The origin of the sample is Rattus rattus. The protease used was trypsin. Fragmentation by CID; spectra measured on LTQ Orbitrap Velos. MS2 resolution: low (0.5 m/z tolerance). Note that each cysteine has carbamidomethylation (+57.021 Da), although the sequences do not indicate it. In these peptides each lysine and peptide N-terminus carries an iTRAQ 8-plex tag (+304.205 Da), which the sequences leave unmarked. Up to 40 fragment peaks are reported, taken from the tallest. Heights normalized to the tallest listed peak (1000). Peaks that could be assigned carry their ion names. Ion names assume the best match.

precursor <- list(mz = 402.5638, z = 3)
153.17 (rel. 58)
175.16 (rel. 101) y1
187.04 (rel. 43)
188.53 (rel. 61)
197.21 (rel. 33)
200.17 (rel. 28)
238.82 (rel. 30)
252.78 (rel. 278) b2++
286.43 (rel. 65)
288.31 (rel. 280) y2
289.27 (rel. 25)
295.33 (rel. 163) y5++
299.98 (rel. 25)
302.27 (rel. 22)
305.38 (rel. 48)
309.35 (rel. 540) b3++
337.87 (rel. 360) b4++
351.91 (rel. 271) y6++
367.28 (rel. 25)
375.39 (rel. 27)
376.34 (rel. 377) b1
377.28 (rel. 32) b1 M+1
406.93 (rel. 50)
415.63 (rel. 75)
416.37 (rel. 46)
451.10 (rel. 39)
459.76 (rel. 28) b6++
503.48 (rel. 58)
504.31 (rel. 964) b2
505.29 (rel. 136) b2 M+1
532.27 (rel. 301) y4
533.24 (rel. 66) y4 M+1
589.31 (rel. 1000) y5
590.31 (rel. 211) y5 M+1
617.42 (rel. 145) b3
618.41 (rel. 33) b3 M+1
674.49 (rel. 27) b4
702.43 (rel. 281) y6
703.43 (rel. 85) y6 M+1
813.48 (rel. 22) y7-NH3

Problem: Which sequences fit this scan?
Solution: AQLGEDIR
Match confidence: 0.99
Also possible: none

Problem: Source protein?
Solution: RCG52996, isoform CRA_a (Tfg, Q6AYR1, Rattus norvegicus), residues 15 to 22.

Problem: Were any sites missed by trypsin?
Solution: No.

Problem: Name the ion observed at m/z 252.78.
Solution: It is b2++ at m/z 252.78: the first 2 residues (AQ), charge 2+.